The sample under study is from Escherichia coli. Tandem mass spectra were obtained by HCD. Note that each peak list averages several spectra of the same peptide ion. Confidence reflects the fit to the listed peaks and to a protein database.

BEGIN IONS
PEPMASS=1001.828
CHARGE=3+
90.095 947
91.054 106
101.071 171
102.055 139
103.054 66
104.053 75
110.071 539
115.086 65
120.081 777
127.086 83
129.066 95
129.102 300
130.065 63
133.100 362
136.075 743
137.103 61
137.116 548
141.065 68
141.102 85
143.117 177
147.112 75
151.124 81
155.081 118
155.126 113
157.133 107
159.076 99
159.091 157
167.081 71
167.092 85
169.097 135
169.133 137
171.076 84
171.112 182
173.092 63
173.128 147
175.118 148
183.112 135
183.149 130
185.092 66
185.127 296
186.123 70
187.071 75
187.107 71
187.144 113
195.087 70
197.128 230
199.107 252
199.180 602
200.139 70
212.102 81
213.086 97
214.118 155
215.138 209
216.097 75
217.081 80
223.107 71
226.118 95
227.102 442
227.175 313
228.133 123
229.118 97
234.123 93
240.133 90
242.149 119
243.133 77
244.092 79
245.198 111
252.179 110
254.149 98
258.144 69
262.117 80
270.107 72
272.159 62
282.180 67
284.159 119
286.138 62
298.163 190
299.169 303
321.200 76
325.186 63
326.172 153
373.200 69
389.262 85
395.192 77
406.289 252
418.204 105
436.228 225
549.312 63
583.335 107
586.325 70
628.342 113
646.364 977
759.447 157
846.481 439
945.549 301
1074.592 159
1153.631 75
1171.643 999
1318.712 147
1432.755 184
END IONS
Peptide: LIK[Carboxy]YSD[Carboxy]NGSTLSAVNFPEVSLPLHGGR[Carboxy]
Estimated probability: 60%
Also possible: none close
What each peak is: Imm-E (102.055) | Imm-H (110.071) | Imm-F (120.081) | Imm-Y (136.075) | y3^2 (167.081) | a2 (199.180) | b3^2 (200.139) | y4-17^2 (227.102) | b2 (227.175) | int(SAV-18) (240.133) | int(LSA-18) (254.149) | int(SAV) (258.144) | int(LSA) (272.159) | b5^2 (325.186) | int(PEV) (326.172)